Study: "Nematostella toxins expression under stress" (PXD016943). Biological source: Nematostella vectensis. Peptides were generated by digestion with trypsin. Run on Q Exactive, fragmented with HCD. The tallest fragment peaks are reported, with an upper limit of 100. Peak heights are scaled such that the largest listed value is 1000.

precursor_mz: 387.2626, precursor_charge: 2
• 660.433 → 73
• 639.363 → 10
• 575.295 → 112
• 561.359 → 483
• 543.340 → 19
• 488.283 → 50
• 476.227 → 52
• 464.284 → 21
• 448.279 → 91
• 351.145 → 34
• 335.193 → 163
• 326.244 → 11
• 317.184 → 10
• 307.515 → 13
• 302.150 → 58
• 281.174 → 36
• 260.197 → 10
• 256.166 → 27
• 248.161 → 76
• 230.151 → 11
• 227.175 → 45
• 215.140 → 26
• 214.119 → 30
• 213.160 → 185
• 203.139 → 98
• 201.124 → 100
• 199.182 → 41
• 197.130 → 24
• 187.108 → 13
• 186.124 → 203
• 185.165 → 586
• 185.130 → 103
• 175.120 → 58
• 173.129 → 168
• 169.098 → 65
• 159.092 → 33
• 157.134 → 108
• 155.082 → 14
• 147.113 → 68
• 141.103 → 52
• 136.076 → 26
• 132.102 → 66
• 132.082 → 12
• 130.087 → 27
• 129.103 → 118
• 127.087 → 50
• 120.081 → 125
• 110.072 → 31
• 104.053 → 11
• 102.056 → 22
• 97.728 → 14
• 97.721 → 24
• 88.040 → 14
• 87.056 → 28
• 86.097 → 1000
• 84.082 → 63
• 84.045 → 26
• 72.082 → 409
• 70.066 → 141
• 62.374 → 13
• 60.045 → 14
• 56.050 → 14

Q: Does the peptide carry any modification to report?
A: None to report.

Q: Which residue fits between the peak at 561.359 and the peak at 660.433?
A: A gap of 99.074 fits valine (V), residue mass 99.068.

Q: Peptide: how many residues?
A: 7 residues in total.

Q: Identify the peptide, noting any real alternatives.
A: LVLLSTK (0.99)

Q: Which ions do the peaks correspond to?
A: 60.045 [imm. S] | 72.082 [imm. V] | 84.082 [imm. K-NH3] | 86.097 [imm. L/I] | 129.103 [y1-H2O] | 130.087 [y1-NH3] | 147.113 [y1] | 173.129 [LS-CO internal] | 185.165 [a2] | 199.182 [LL-CO internal] | 201.124 [LS internal] | 213.160 [b2] | 227.175 [LL internal] | 230.151 [y2-H2O] | 248.161 [y2] | 317.184 [y3-H2O] | 326.244 [b3] | 335.193 [y3] | 448.279 [y4] | 561.359 [y5] | 660.433 [y6]

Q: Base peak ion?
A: m/z 86.097 is assigned as imm. L/I, that is, the immonium ion of leucine or isoleucine.

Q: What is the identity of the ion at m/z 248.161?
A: What appears at m/z 248.161 is y2, namely the last 2 residues (TK), charge 1+.

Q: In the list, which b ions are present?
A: b2 and b3.